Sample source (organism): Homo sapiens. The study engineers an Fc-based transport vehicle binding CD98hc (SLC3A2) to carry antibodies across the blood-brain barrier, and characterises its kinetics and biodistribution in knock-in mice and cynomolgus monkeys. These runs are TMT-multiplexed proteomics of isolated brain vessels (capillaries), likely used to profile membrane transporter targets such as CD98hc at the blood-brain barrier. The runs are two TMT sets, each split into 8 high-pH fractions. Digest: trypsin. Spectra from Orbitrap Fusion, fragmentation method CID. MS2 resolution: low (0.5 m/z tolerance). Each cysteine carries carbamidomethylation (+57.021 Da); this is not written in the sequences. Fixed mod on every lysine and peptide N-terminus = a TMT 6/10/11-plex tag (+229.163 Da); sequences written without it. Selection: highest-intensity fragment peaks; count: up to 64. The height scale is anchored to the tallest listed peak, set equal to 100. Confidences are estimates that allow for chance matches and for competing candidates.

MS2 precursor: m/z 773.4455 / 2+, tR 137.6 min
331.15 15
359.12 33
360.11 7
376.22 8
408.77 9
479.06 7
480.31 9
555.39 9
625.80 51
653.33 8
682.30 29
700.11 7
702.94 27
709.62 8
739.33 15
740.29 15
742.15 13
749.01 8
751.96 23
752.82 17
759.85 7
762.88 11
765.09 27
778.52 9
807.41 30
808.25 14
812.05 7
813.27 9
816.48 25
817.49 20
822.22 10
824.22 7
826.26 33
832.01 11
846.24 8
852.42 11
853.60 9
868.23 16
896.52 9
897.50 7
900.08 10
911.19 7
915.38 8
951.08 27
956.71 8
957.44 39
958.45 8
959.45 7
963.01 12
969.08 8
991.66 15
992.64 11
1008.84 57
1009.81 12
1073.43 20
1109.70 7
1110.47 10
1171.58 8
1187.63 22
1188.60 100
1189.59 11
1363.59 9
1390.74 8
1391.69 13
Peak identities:
807.41 → y6
991.66 → y8
1187.63 → y10
359.12 → b1
555.39 → b3
739.33 → b5
852.42 → b6
1109.70 → b8
331.15 → a1
360.11 → b1 13C
808.25 → y6 13C
992.64 → y8 13C
ID: EPVALLQEVYR, secure
Elemental formula: C68[13C]4H117N16[15N]O20; Share of listed intensity explained: 18%; Cleavages seen: 5 of 10; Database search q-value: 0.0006; Measured neutral mass: 1544.876 Da; Order not fixed by the main ion series: P2-V3, A4-L5, Q7-E8, V9-R11